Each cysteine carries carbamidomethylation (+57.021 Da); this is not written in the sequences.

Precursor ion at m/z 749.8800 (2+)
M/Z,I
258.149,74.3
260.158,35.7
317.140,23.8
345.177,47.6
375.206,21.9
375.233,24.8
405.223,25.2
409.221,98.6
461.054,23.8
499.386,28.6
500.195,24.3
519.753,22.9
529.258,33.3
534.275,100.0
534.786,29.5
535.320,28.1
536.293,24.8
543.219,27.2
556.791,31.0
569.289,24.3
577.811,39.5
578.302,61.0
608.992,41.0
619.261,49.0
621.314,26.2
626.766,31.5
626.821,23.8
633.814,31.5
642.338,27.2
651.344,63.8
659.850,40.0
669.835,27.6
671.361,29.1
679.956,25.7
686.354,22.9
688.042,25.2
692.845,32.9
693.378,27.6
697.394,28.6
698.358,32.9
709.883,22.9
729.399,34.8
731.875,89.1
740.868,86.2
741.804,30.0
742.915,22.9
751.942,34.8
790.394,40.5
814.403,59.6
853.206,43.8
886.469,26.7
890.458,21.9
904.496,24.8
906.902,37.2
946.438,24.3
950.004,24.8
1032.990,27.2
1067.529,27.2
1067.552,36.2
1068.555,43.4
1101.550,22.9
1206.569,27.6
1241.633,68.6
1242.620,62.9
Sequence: SAVSSPGVYEISFR (high, 99%)
Precursor error: -0.6 ppm; Matched intensity: 32%; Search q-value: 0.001; Measured neutral mass: 1497.745 Da; Cleavage: one end was not made by the enzyme; Stretches of unproven order: S1-V3, G7-V8, E10-I11, S12-R14
Fragment assignments: b3 258.149; b4 345.177; y3 409.221; b6 529.258; y9²⁺ 534.275; y10-NH3²⁺ 569.289; y11²⁺ 621.314; y5 651.344; parent-H2O²⁺ 740.868; y6 814.403; y9 1067.552; y9 13C 1068.555; y11 1241.633

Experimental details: Material from Bos taurus was analysed. Recorded for this sample: material: feces; setting: rewilded free-ranging herd, forest and coastal foraging; extract: microbial cell protein, in-gel tryptic digest. The enzyme used for digestion was trypsin. The mass spectrometer used for acquisition was timsTOF Pro.